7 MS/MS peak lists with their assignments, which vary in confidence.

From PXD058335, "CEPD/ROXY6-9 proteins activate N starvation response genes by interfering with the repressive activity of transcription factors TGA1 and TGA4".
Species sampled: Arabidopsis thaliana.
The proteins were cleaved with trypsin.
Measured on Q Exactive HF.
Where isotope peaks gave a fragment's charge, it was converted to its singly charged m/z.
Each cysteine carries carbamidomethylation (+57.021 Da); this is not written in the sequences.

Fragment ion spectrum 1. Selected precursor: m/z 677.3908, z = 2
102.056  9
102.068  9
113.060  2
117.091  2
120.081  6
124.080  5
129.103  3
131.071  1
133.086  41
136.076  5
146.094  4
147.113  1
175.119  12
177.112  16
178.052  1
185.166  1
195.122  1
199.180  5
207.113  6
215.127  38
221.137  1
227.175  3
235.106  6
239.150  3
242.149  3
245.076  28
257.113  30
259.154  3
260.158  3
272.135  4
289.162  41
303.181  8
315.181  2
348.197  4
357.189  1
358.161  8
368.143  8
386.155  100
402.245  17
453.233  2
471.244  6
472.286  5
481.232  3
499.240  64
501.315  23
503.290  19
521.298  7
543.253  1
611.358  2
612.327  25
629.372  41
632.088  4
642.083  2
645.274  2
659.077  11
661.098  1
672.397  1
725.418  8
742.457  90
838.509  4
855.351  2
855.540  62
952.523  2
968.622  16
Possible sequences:
#1 (+27.99)-IDELILQVLNR [strong, 90%]
Assigned peaks: E immonium 102.056; y1 175.119; internal LI-CO 199.180; internal LI 227.175; internal LQ 242.149; internal DE 245.076; b2 257.113; y2-NH3 272.135; y2 289.162; a3 358.161; b3-H2O 368.143; b3 386.155; y3 402.245; a4 471.244; b4-H2O 481.232; b4 499.240; y4 501.315; b5 612.327; y5 629.372; y6 742.457; y7-NH3 838.509; y7 855.540; y8 968.622

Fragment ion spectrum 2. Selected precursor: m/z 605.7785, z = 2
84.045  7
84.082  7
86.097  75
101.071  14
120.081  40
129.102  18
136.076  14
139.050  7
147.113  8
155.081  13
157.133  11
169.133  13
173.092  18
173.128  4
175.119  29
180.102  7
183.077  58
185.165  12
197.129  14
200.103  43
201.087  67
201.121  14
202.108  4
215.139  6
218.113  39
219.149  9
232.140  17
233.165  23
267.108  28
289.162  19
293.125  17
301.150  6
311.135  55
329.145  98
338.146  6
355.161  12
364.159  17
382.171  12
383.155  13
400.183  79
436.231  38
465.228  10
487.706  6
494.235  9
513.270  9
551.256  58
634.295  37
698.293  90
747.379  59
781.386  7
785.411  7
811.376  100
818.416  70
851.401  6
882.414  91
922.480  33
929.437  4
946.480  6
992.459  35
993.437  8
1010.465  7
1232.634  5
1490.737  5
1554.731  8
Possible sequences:
#1 (+27.99)-TAQALM(+15.99)DFNR [weak, 50%]
#2 T(+27.99)AQALM(+15.99)DFNR [very weak, 30%]
Same sequence; the site is what is uncertain.
Assigned peaks, assuming the first: Q-NH3 immonium 84.045; L/I immonium 86.097; Q immonium 101.071; F immonium 120.081; a2 173.092; y1 175.119; b2-H2O 183.077; internal AQ 200.103; b2 201.087; y2 289.162; a3 301.150; b3-H2O 311.135; b3 329.145; b4-H2O 382.171; b4-NH3 383.155; b4 400.183; y3 436.231; b5 513.270; y4 551.256; y5-CH4SO 634.295; y5 698.293; y6-CH4SO 747.379; y6 811.376; y7-CH4SO 818.416; y7 882.414; y8-CH4SO 946.480; y8-H2O 992.459; y8-NH3 993.437; y8 1010.465

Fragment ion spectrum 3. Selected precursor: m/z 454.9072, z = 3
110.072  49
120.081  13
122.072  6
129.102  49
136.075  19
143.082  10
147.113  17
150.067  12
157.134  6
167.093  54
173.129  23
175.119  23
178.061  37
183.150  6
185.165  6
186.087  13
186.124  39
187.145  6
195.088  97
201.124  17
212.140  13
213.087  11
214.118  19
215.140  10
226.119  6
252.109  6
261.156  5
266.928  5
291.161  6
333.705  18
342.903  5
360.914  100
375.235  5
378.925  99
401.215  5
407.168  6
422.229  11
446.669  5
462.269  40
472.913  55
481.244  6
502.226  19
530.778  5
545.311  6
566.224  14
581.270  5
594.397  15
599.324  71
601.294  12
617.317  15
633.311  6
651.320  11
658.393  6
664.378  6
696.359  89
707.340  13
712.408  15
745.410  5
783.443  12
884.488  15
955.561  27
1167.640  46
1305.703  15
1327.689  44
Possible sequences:
#1 GHPDPLKGDALNK picked at isotope +1 [weak, 55%]
Assigned peaks: H immonium 110.072; y1-H2O 129.102; y1 147.113; a2 167.093; b2 195.088; y2 261.156; b4 407.168; y9 955.561; y11 1167.640

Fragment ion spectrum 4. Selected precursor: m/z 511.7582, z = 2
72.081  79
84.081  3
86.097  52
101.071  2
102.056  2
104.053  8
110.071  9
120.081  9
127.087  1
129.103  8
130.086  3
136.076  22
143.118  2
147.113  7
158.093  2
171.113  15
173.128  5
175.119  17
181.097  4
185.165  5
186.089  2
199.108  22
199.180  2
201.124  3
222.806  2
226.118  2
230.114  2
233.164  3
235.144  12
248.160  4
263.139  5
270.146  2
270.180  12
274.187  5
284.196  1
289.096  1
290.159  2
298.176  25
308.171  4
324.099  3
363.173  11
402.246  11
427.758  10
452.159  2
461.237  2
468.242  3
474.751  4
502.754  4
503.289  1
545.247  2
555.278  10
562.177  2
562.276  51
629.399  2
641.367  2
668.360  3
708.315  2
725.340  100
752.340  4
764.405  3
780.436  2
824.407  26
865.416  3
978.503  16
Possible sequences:
#1 (+27.99)-AVVYCQVR [strong, 85%]
Assigned peaks: V immonium 72.081; Q immonium 101.071; Y immonium 136.076; y1-NH3 158.093; a2 171.113; y1 175.119; b2-H2O 181.097; b2 199.108; internal VY-CO 235.144; internal VY 263.139; a3 270.180; y2 274.187; internal CQ 289.096; b3 298.176; internal YC 324.099; y5²⁺ 363.173; y3 402.246; internal YCQ 452.159; b4 461.237; prec-H2O²⁺ 502.754; y4-NH3 545.247; y4 562.276; y5-NH3 708.315; y5 725.340; y6 824.407

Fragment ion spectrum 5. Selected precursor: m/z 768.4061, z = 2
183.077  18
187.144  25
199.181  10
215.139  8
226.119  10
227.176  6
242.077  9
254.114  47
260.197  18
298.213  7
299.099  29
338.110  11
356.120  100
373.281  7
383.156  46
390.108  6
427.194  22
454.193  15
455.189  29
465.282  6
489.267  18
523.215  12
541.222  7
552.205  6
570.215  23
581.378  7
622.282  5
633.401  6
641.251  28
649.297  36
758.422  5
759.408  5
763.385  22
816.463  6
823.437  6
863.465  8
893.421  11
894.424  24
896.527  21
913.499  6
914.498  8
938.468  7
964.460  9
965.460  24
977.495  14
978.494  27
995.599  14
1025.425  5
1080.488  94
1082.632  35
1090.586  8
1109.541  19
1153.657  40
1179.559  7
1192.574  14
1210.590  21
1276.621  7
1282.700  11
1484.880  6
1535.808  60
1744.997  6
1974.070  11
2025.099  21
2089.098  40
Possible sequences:
#1 (+27.99)-GPAEASVDTVHAILK [strong, 90%]
Assigned peaks: b2 183.077; a3 226.119; b3 254.114; y2 260.197; internal AIL 298.213; y3 373.281; b4 383.156; b5 454.193; b6-H2O 523.215; b6 541.222; y5 581.378; b7-H2O 622.282; prec-H2O²⁺ 759.408; y8 896.527; y11 1153.657; b13 1276.621; y12 1282.700; prec 1535.808

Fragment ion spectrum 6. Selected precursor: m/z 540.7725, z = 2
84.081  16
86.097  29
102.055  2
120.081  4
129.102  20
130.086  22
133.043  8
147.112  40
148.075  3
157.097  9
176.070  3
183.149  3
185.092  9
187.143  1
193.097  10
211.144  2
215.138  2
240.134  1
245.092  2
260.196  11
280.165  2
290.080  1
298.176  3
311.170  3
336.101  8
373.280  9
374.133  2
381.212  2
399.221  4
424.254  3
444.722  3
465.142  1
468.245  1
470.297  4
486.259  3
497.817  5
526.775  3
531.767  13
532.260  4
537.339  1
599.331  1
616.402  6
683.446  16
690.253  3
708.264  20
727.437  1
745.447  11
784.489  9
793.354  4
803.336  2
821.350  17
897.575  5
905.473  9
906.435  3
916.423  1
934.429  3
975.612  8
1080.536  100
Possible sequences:
#1 (+27.99)-FCEKDLLK [strong, 90%]
Assigned peaks: K-NH3 immonium 84.081; L/I immonium 86.097; E immonium 102.055; F immonium 120.081; y1-H2O 129.102; y1-NH3 130.086; C(cam) immonium 133.043; y1 147.112; a1 148.075; b1 176.070; y2 260.196; internal CE 290.080; b2 336.101; y3 373.280; y7-NH3²⁺ 444.722; b3 465.142; y4-H2O 470.297; prec-H2O²⁺ 531.767; prec-NH3²⁺ 532.260; y5 616.402; b5-H2O 690.253; b5 708.264; y6-H2O 727.437; y6 745.447; a6 793.354; b6-H2O 803.336; b6 821.350; y7 905.473; a7 906.435; b7-H2O 916.423; b7 934.429; prec 1080.536

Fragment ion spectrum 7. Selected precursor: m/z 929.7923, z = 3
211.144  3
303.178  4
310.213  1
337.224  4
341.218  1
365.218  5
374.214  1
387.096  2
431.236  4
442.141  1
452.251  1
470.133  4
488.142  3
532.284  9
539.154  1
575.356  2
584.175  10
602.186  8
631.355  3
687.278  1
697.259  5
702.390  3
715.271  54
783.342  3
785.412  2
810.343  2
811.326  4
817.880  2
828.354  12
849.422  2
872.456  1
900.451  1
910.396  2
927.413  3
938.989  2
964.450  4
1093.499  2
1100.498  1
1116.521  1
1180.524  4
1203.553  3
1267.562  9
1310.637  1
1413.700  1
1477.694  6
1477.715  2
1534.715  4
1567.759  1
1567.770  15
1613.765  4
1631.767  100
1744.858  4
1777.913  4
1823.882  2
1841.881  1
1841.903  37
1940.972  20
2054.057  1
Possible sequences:
#1 CAN(+0.98)GTNLLVPLPGPISSEDM(+15.99)AVTGAGAR picked at isotope +2 [strong, 90%]
Assigned peaks: internal PL 211.144; y3 303.178; internal LVP 310.213; internal NLL 341.218; internal PLPG 365.218; y4 374.214; b4-NH3 387.096; y5 431.236; internal PGPIS 452.251; b5-NH3 488.142; y6 532.284; internal PLPGPI 575.356; b6-NH3 602.186; y7 631.355; y8 702.390; b7-NH3 715.271; b8-NH3 828.354; y9 849.422; y10-CH4SO 900.451; y10 964.450; y11 1093.499; y12-CH4SO 1116.521; y12 1180.524; y13-CH4SO 1203.553; y13 1267.562; y15-CH4SO 1413.700; y15 1477.694; y16 1534.715; y17-CH4SO 1567.770; y17-H2O 1613.765; y17 1631.767; y18 1744.858; y19-CH4SO 1777.913; y19-H2O 1823.882; y19 1841.903; y20 1940.972; y21 2054.057